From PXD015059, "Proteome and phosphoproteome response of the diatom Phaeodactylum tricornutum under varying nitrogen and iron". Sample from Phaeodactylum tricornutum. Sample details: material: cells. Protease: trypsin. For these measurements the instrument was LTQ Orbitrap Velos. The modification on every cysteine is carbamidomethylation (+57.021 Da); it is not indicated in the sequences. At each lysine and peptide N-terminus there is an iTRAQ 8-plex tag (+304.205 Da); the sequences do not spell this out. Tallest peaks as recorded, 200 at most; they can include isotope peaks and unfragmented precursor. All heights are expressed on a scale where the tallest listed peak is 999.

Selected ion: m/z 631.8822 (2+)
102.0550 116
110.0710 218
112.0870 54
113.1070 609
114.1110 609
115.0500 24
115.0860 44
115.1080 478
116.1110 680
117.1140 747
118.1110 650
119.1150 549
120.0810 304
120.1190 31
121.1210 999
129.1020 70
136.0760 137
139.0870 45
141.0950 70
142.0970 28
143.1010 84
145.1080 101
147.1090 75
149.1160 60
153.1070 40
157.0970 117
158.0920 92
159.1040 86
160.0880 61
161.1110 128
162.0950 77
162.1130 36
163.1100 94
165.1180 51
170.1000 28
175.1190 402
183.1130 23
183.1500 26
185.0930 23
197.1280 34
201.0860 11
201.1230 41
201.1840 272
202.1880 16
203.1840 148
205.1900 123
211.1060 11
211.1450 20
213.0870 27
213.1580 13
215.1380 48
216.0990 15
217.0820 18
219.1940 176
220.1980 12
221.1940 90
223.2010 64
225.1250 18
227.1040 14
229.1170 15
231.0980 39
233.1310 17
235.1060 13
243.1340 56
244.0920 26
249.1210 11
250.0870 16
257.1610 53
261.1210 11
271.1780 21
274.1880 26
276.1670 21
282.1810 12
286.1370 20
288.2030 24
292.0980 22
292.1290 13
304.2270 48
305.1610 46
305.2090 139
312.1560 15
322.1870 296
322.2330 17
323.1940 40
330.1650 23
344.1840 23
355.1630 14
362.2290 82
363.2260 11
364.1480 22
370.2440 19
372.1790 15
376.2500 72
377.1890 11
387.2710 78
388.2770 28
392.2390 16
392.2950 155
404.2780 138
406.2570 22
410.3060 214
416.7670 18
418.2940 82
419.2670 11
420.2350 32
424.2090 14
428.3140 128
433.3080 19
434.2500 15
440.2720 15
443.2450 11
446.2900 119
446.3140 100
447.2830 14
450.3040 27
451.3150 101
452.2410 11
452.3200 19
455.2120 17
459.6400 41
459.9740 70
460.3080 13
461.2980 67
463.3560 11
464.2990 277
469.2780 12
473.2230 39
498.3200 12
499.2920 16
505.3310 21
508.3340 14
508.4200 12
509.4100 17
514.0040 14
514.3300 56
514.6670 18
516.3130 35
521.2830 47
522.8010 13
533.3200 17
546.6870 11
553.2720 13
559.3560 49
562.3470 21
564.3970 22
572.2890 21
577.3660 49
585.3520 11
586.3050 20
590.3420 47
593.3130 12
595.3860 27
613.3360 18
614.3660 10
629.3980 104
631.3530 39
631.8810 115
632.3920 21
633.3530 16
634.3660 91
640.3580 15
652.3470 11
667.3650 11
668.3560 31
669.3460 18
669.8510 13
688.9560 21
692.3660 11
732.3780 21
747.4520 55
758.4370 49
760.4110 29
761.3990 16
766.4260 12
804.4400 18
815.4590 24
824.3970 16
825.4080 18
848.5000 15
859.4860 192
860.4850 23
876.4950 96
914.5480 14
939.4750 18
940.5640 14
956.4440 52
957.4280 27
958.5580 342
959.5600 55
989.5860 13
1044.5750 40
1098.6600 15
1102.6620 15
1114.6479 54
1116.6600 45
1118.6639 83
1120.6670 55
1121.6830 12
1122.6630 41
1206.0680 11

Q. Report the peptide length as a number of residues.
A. Number of residues: 8.

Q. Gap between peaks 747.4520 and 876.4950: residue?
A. Delta = 129.0430; match: glutamate (E) (residue mass 129.0426).

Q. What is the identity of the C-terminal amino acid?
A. R = arginine.

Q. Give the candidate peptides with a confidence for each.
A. VTELEIVR
How sure: high, 99%

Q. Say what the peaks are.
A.
102.0550	Imm-E
112.0870	Imm-R-NH3
113.1070	reporter ion
114.1110	reporter ion
115.1080	reporter ion
116.1110	reporter ion
117.1140	reporter ion
118.1110	reporter ion
119.1150	reporter ion
120.1190	reporter ion
121.1210	reporter ion
158.0920	y1-NH3
175.1190	y1
257.1610	y2-NH3
274.1880	y2
305.2090	cleaved tag
370.2440	y3-NH3
387.2710	y3
388.2770	y3+i
404.2780	b1
499.2920	y4-NH3
505.3310	b2
516.3130	y4
629.3980	y5
631.8810	precursor²⁺
634.3660	b3
747.4520	b4
758.4370	y6
848.5000	a5
859.4860	y7
860.4850	y7+i
876.4950	b5
989.5860	b6

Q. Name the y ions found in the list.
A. y1, y2, y3, y4, y5, y6 and y7.

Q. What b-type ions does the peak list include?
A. b1, b2, b3, b4, b5 and b6.

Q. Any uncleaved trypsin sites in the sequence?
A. Count: 0.